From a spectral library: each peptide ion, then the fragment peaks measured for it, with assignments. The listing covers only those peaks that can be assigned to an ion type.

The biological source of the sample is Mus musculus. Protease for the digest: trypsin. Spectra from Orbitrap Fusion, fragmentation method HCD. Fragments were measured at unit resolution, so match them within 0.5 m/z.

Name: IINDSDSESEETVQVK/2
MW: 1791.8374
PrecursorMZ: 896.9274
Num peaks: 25
129.1 230 y1-H2O
147.1 227 y1
199.1 999 a2
227.1 430 b2
246.2 218 y2
341.2 175 b3
356.2 160 y3-H2O
374.3 488 y3
456.2 110 b4
473.3 207 y4
574.4 219 y5
703.4 249 y6
717.4 140 a7
919.5 585 y8
920.5 104 y8 isotope
1048.6 296 y9
1049.8 125 y9 isotope
1135.5 530 y10
1136.6 177 y10 isotope
1250.6 293 y11
1251.5 132 y11 isotope
1337.7 417 y12
1338.7 176 y12 isotope
1452.7 148 y13
1566.6 107 y14
Match probability: 99%

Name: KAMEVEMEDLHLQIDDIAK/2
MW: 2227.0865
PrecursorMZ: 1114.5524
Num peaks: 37
129.2 311 y1-H2O
147.1 110 y1
183.2 109 b2-NH3
201.2 98 y2-NH3
218.2 169 y2
313.1 91 b3-H2O
331.2 256 b3 or y3
442.2 95 b4-H2O
446.3 244 y4
460.2 161 b4
531.3 141 a5
559.3 292 b5
560.3 115 b5 isotope
561.3 241 y5
657.4 102 y6-NH3 or b11²⁺
674.4 212 y6
688.4 213 b6
689.4 99 b6 isotope
785.5 130 y7-NH3
802.5 243 y7
803.5 154 y7 isotope
819.5 151 b7
834.6 188 b14²⁺
915.6 227 y8
948.5 197 b8
949.7 999 y16²⁺ or b16²⁺
1041.8 494 b18²⁺ or y18-H2O²⁺
1050.7 391 y18²⁺
1052.6 360 y9
1105.9 595 precursor-H2O²⁺
1165.7 266 y10
1280.7 191 y11
1281.8 130 y11 isotope
1313.7 177 b11
1314.6 108 b11 isotope
1409.8 125 y12
1426.7 98 b12
Match probability: 99%